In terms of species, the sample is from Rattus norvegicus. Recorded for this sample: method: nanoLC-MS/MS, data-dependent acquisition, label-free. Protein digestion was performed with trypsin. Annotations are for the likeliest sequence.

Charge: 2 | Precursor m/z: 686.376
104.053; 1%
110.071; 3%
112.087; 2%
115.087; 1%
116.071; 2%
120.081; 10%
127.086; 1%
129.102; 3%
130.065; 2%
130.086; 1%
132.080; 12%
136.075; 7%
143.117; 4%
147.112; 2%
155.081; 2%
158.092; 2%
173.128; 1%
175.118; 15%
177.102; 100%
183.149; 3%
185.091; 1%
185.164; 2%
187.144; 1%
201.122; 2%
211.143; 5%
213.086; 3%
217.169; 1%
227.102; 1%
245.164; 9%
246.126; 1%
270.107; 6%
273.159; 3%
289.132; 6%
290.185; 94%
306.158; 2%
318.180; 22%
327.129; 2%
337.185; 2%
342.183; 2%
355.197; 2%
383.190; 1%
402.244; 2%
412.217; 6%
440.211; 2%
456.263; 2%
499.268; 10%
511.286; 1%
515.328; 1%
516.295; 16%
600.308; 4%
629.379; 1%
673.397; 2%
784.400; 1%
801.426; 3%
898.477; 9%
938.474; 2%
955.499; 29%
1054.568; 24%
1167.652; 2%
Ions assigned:
175.118 y1 +R
306.158 y2 +M
516.295 y4 +PI
629.379 y5 +I
801.426 y7 +DG
898.477 y8 +P
955.499 y9 +G
1054.568 y10 +V
1167.652 y11 +L
318.180 b2 +[+57.0215]-FL
158.092 y1-NH3
289.132 y2-NH3
499.268 y4-NH3
784.400 y7-NH3
938.474 y9-NH3
456.263 b4-H2O
177.102 a1
290.185 a2
127.086 int. GP-CO
155.081 int. GP
183.149 int. IP-CO
185.091 int. PD-CO
211.143 int. IP
213.086 int. PD
270.107 int. GPD
327.129 int. GPDG
342.183 int. PIM
383.190 int. PDGI
104.053 Imm-M
112.087 Imm-R-NH3
120.081 Imm-F
Peptide: [+57.0215]-FLVGPDGIPIMR (85%)
PTMs: carbamidomethylation on the N-terminus; Elemental formula: C63H102N16O16S; Explained intensity: 83%; Protein: Glutathione peroxidase 3 (Gpx3, P23764); Protein's organism: Rattus norvegicus; Precursor neutral mass: 1370.737 Da; Order taken from the database: D6-G7, P9-I10